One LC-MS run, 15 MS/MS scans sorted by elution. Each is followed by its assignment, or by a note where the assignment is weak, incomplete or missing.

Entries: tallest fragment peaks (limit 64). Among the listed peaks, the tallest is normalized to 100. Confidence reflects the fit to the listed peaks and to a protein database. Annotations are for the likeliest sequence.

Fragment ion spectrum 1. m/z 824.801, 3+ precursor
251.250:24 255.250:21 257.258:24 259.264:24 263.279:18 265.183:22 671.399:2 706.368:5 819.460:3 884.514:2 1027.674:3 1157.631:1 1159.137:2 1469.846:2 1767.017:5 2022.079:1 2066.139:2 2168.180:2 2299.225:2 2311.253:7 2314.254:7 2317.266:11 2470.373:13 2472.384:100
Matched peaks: 1027.674 = y4 | 671.399 = y7²⁺ | 1469.846 = y8 | 1767.017 = y11 | 706.368 = b5 | 2022.079 = b15 | 2472.384 = p
Suggested sequence: [TMTpro]-TGGADPSLQQGEGSK[TMTpro]K[TMTpro], probable, 90%
Cleavages seen: 5 of 15

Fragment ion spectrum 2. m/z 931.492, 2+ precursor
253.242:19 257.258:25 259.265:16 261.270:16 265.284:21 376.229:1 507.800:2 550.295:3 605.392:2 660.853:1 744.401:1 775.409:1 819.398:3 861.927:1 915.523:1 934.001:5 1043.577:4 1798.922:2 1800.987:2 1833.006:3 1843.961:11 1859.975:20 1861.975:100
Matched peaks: 605.392 = y3 | 915.523 = y5 | 1043.577 = y7 | 550.295 = b2 | 819.398 = b5 | 1861.975 = p
Suggested sequence: [TMTpro]-MNPGDGAFYGPK[TMTpro], probable, 90%
Cleavages seen: 4 of 11
Protein: threonine--tRNA ligase (Tars3, A0A8C2MPQ3)

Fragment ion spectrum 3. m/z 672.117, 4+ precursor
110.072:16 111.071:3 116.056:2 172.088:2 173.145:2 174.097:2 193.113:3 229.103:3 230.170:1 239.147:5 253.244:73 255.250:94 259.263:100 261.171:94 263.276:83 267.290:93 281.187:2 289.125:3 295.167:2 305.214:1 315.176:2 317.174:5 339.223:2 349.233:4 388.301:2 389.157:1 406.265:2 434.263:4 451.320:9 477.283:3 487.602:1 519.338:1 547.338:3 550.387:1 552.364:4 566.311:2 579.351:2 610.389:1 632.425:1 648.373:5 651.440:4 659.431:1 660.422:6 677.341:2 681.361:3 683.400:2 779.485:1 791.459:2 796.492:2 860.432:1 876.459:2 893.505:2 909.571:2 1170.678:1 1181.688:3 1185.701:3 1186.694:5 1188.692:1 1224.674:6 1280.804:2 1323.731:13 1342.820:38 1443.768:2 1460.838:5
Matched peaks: 451.320 = y1 | 550.387 = y2 | 651.440 = y3 | 779.485 = y4 | 434.263 = b1 | 677.341 = b3 | 1224.674 = b5 | 1323.731 = b6 | 487.602 = b7³⁺ | 1443.768 = b7-NH3 | 406.265 = a1 | 110.072 = H immonium | 305.214 = intact tag
Suggested sequence: [TMTpro]-EDQDK[TMTpro]VHMWEQTVK[TMTpro], probable, 90%
Cleavages seen: 9 of 13

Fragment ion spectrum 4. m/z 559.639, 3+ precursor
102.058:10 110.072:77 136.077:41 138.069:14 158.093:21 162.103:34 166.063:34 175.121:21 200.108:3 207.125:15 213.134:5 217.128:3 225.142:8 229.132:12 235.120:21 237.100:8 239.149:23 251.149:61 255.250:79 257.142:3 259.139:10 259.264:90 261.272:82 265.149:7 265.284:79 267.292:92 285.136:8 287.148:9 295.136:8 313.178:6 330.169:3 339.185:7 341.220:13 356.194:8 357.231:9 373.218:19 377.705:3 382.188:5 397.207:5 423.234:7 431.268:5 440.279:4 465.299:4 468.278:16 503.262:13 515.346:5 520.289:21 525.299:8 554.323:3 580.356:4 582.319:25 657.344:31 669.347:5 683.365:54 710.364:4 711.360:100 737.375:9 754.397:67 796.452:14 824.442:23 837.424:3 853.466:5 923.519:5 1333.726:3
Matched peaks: 175.121 = y1 | 373.218 = y3 | 520.289 = y4 | 657.344 = y5 | 754.397 = y6 | 377.705 = y6²⁺ | 853.466 = y7 | 468.278 = b1 | 525.299 = b2 | 582.319 = b3 | 711.360 = b4 | 824.442 = b5 | 923.519 = b6 | 158.093 = y1-NH3 | 259.139 = y2-NH3 | 356.194 = y3-NH3 | 503.262 = y4-NH3 | 737.375 = y6-NH3 | 440.279 = a1 | 554.323 = a3 | 683.365 = a4 | 796.452 = a5 | 382.188 = int. PHF | 110.072 = H immonium | 136.077 = Y immonium
Suggested sequence: [TMTpro]-YGGELVPHFPTR, confident, 99%
Cleavages seen: 10 of 11

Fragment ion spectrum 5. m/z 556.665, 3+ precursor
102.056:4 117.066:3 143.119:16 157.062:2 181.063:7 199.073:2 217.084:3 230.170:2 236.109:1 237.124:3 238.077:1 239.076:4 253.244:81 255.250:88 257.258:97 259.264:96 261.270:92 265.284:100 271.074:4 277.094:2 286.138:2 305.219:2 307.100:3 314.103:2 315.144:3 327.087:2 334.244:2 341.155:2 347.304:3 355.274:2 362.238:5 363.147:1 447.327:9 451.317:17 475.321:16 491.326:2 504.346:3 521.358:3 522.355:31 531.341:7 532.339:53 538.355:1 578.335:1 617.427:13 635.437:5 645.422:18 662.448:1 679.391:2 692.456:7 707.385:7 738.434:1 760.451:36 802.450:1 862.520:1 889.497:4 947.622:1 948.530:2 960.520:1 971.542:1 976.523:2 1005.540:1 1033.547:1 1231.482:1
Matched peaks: 451.317 = y1 | 522.355 = y2 | 635.437 = y3 | 692.456 = y4 | 362.238 = b1 | 475.321 = b2 | 532.339 = b3 | 645.422 = b4 | 760.451 = b5 | 889.497 = b6 | 976.523 = b7 | 1033.547 = b8 | 617.427 = y3-H2O | 1005.540 = y7-H2O | 334.244 = a1 | 447.327 = a2 | 504.346 = a3 | 948.530 = a7 | 286.138 = int. GLD | 102.056 = E immonium
Suggested sequence: [TMTpro]-GLGLDESGLAK[TMTpro], confident, 99%
Cleavages seen: 10 of 10
Protein: RuvB-like helicase (Ruvbl1, G3HIC5)

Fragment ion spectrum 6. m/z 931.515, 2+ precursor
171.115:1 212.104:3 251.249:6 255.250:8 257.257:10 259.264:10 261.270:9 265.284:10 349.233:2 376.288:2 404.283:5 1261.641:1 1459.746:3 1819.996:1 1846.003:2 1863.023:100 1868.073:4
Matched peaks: 404.283 = b1 | 376.288 = a1
Suggested sequence: [TMTpro]-VPTPDVSVVDLTC[Carbamidomethyl]R, possible, 60%

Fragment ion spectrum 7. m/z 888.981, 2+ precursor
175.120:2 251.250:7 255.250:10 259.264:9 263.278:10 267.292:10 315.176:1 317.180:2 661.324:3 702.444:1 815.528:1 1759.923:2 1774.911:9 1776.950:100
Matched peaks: 175.120 = y1 | 661.324 = y6 | 702.444 = b4 | 815.528 = b5 | 1776.950 = p
Suggested sequence: [TMTpro]-VNLAIWDTAGQER, probable, 90%
Cleavages seen: 4 of 12

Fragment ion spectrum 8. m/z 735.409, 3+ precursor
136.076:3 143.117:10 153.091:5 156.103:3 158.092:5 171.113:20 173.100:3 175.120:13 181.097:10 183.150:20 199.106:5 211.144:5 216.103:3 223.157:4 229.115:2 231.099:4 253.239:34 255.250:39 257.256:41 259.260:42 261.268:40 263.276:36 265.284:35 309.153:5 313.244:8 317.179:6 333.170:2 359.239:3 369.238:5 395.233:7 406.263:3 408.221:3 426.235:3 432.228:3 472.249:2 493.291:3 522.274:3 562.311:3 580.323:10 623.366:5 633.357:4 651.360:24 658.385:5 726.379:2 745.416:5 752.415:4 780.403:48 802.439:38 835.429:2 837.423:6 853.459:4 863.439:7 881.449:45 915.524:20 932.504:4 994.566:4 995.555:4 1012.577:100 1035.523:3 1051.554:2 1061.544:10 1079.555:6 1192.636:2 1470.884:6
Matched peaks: 175.120 = y1 | 359.239 = y3 | 658.385 = y6 | 745.416 = y7 | 802.439 = y8 | 915.524 = y9 | 1012.577 = y10 | 406.263 = b1 | 493.291 = b2 | 580.323 = b3 | 651.360 = b4 | 780.403 = b5 | 881.449 = b6 | 1079.555 = b8 | 1192.636 = b9 | 158.092 = y1-NH3 | 994.566 = y10-H2O | 995.555 = y10-NH3 | 562.311 = b3-H2O | 633.357 = b4-H2O | 863.439 = b6-H2O | 1061.544 = b8-H2O | 623.366 = a4 | 853.459 = a6 | 1051.554 = a8 | 143.117 = int. LG-CO | 171.113 = int. LG | 181.097 = int. TP-H2O | 183.150 = int. IP-CO | 199.106 = int. TP | 211.144 = int. IP | 231.099 = int. ET | 426.235 = int. PLGSA
Suggested sequence: [TMTpro]-TSSAETPTIPLGSAVEAIR, confident, 99%
Cleavages seen: 14 of 18

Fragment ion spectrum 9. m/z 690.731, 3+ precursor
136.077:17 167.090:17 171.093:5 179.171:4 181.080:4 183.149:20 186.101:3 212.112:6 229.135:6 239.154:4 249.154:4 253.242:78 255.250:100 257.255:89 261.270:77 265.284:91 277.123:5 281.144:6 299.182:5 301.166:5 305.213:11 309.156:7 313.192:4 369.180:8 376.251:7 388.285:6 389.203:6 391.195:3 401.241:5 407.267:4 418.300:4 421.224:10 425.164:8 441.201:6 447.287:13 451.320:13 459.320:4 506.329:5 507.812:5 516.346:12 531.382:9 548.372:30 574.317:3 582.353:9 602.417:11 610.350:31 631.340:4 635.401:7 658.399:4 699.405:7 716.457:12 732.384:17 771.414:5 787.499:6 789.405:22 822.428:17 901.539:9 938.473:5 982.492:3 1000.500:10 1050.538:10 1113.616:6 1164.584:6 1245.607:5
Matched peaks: 451.320 = y1 | 699.405 = y3 | 418.300 = b1 | 531.382 = b2 | 602.417 = b3 | 716.457 = b4 | 787.499 = b5 | 901.539 = b6 | 635.401 = y3-CH4SO | 305.213 = intact tag
Suggested sequence: [TMTpro]-LLANANLEEVTM[Oxidation]K[TMTpro], probable, 90%
Cleavages seen: 8 of 12
Likely also present: [TMTpro]-AAYPDLDNPPLVVTPSQQPK[TMTpro], charge 4, m/z 690.39; its peaks: 447.287 = b2 | 548.372 = y2 | 610.350 = b3 | 822.428 = b5 | 1050.538 = b7 | 1164.584 = b8

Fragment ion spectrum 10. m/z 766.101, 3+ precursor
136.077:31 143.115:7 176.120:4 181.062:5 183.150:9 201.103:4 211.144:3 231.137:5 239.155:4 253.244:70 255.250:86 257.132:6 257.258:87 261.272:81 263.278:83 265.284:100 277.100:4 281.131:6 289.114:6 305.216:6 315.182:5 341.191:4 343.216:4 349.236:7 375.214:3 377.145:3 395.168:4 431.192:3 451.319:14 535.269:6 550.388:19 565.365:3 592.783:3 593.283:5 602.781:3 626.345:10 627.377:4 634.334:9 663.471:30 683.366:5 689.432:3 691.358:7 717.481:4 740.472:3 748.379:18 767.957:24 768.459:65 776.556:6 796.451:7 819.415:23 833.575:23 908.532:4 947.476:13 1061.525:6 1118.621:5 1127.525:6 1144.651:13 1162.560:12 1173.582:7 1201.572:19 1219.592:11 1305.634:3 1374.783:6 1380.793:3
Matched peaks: 451.319 = y1 | 550.388 = y2 | 663.471 = y3 | 776.556 = y4 | 833.575 = y5 | 535.269 = b2 | 634.334 = b3 | 691.358 = b4 | 748.379 = b5 | 819.415 = b6 | 947.476 = b7 | 1061.525 = b8 | 1162.560 = b9 | 1219.592 = b10 | 1201.572 = b10-H2O | 305.216 = intact tag
Suggested sequence: [TMTpro]-DDVGGAQNTGMLGILVK[TMTpro], confident, 99%
Cleavages seen: 14 of 16
Protein: Haloacid dehalogenase-like hydrolase domain-containing protein 2 (Hdhd2, A0A8C2QET3)

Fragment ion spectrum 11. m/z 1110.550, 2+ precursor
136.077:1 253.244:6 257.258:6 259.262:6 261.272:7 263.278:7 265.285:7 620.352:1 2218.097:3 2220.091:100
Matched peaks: 620.352 = b3 | 2220.091 = p | 136.077 = Y immonium
Suggested sequence: [TMTpro]-SLDLFGC[Carbamidomethyl]EVTNLNDYR, possible, 60%

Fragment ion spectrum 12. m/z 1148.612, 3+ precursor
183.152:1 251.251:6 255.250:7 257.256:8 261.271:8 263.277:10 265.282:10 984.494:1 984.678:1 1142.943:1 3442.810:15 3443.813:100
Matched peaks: 984.678 = y3 | 984.494 = b6 | 1142.943 = p-NH3³⁺ | 3443.813 = p
Suggested sequence: [TMTpro]-SYNTDVPLVLMNSFNTDEDTK[TMTpro]K[TMTpro], possible, 60%

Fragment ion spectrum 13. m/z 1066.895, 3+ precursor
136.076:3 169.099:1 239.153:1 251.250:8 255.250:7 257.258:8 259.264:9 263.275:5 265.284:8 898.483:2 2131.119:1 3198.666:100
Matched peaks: 898.483 = b5 | 3198.666 = p | 136.076 = Y immonium
Suggested sequence: [TMTpro]-TDITYPAGFMDVISIDK[TMTpro]TGENFR, possible, 60%

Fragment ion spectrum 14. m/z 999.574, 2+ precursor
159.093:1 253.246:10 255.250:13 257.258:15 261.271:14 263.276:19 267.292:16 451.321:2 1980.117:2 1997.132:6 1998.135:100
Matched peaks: 451.321 = y1 | 1998.135 = p | 159.093 = W immonium
Suggested sequence: [TMTpro]-SEWGSLLEELVK[TMTpro], possible, 60%

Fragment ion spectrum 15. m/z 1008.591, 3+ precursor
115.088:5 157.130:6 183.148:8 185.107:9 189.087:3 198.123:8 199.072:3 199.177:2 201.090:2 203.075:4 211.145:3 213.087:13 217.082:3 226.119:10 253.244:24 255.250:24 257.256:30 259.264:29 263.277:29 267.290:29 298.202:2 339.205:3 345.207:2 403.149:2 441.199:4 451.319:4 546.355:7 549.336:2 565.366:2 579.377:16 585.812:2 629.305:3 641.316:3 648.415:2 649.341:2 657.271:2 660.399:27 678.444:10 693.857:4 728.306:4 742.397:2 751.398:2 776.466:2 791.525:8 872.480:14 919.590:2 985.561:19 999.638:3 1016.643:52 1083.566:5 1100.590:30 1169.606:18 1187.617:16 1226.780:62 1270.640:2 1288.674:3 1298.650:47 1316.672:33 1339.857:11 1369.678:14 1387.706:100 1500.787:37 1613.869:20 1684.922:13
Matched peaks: 451.319 = y1 | 579.377 = y2 | 678.444 = y3 | 791.525 = y4 | 919.590 = y5 | 1016.643 = y6 | 565.366 = y7²⁺ | 1226.780 = y8 | 1339.857 = y9 | 546.355 = b2 | 660.399 = b3 | 872.480 = b5 | 985.561 = b6 | 1100.590 = b7 | 1187.617 = b8 | 1316.672 = b9 | 1387.706 = b10 | 1500.787 = b11 | 1613.869 = b12 | 1684.922 = b13 | 1083.566 = b7-NH3 | 1169.606 = b8-H2O | 1298.650 = b9-H2O | 1369.678 = b10-H2O | 1288.674 = a9 | 183.148 = int. LP-CO | 189.087 = int. SE-CO | 198.123 = int. PQ-CO | 199.072 = int. SE-H2O | 211.145 = int. LP | 213.087 = int. PD | 217.082 = int. SE | 226.119 = int. PQ | 339.205 = int. LPQ | 441.199 = int. PDLD | 549.336 = int. PLPQL | 657.271 = int. PDLDSE
Suggested sequence: [TMTpro]-LQNPDLDSEALLALPLPQLVQK[TMTpro], confident, 99%
Cleavages seen: 19 of 21
Protein: Fatty-acid amide hydrolase 1 (Faah, G3GYM8)

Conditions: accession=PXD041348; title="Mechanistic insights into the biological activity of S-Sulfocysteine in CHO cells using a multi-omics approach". The biological source of the sample is Cricetulus griseus. The sample: run type: fraction series; strain: CHO-K1 GS; material: cells; extract: tryptic peptides, high pH reversed-phase fraction; fraction: fraction 3. Proteolytic enzyme: trypsin. Analysis was carried out on timsTOF Pro.